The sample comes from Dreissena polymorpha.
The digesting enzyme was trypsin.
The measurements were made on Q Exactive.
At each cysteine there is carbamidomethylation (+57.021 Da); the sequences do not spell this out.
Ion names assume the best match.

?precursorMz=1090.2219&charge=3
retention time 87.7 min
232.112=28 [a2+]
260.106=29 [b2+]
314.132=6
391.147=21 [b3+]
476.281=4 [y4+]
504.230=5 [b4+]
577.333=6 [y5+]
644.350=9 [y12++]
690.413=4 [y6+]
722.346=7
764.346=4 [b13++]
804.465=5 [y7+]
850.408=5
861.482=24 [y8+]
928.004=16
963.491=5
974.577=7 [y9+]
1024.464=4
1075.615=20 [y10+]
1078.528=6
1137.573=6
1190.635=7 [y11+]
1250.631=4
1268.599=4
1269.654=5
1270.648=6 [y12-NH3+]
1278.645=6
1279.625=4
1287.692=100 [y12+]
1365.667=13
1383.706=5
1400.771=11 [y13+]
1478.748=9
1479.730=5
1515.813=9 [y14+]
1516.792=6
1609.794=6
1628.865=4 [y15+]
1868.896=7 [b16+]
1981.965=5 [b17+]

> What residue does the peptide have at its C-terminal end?
That is arginine (R).

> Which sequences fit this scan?
CVMLSSLDLQHNELLDIPDTLGNLTSLTR, probability 0.99

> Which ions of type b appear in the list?
b2, b3, b4, b13, b16 and b17.

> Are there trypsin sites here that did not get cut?
No missed cleavages.